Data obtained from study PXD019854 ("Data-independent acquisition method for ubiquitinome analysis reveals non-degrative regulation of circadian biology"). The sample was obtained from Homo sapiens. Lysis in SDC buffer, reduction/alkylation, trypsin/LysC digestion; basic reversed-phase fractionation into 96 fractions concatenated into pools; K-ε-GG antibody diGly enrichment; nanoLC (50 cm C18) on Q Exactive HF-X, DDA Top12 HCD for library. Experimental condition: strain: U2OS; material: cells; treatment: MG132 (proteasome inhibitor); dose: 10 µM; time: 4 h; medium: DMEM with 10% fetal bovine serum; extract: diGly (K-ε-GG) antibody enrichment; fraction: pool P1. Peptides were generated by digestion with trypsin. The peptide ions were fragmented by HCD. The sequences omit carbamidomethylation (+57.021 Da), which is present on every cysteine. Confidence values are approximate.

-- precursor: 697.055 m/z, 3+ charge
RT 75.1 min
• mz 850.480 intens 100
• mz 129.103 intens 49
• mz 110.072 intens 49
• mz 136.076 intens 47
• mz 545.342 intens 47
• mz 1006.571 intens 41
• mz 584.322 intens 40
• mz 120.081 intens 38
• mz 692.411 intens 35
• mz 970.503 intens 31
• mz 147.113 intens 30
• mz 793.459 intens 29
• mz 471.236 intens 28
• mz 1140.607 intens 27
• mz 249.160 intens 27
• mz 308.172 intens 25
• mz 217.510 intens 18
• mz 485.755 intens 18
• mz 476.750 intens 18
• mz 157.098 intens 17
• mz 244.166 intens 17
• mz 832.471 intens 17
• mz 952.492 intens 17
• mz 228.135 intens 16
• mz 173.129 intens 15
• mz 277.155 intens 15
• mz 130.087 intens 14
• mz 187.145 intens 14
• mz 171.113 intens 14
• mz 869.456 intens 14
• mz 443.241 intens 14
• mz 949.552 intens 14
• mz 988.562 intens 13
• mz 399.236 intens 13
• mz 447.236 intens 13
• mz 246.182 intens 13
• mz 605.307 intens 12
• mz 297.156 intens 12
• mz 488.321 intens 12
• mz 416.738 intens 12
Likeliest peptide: IGHYILGDTLGVGTFGK(gg)VK (prob. 0.99)
Mods: a diglycine remnant of ubiquitin on K17; From protein: 5'-AMP-activated protein kinase catalytic subunit alpha-1 (PRKAA1, Q13131); Protein's organism: Homo sapiens; Order not fixed by the main ion series: I1-G2, L6-D8
Assigned peaks: Imm-H = 110.072; Imm-F = 120.081; y(1)-H2O = 129.103; y(1)-NH3 = 130.087; Imm-Y = 136.076; y(1) = 147.113; int(GV) = 157.098; b(2) = 171.113; y(2) = 246.182; int(YI-CO) = 249.160; int(YI) = 277.155; b(3) = 308.172; int(GK(gg)V) = 399.236; y(7)-H2O++ = 416.738; a(4) = 443.241; int(FGK(gg)) = 447.236; b(4) = 471.236; b(9)-H2O++ = 476.750; b(9)++ = 485.755; y(3) = 488.321; y(4) = 545.342; b(5) = 584.322; y(5) = 692.411; y(6) = 793.459; y(7)-H2O = 832.471; y(7) = 850.480; b(8) = 869.456; y(8) = 949.552; b(9)-H2O = 952.492; b(9) = 970.503; y(9)-H2O = 988.562; y(9) = 1006.571; b(11) = 1140.607